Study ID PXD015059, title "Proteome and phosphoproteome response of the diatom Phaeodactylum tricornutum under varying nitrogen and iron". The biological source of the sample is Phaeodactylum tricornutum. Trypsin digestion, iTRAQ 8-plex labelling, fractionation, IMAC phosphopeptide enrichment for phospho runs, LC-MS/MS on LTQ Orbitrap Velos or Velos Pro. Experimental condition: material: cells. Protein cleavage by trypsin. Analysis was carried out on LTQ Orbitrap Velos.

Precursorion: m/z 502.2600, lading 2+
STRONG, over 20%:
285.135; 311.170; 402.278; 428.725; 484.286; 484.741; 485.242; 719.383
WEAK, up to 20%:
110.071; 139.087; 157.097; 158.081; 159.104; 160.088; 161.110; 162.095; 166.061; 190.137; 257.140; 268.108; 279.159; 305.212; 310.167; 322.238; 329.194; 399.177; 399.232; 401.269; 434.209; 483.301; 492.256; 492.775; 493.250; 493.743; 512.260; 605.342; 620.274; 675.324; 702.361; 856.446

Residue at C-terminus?
Arginine, R.

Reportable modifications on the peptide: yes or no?
No modification to report.

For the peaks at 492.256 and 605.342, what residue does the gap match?
With a residue mass of 113.084, leucine or isoleucine (L/I) matches the gap of 113.086.

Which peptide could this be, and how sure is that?
FHNIYGPR
Certainty: confident

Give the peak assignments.
110.071  immonium H
257.140  a2
285.135  b2
329.194  y3
399.177  b3
428.725  y7^2+
492.256  y4
493.250  precursor-H2O^2+
493.743  precursor-NH3^2+
512.260  b4
605.342  y5
675.324  b5
702.361  y6-NH3
719.383  y6
856.446  y7

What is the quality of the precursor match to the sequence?
Error +1.9 ppm vs. calculated m/z 502.2591.

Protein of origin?
NAD-dependent epimerase/dehydratase domain-containing protein (PTTT1_LOCUS29762, A0A8J9TFB8), residues 187 to 194.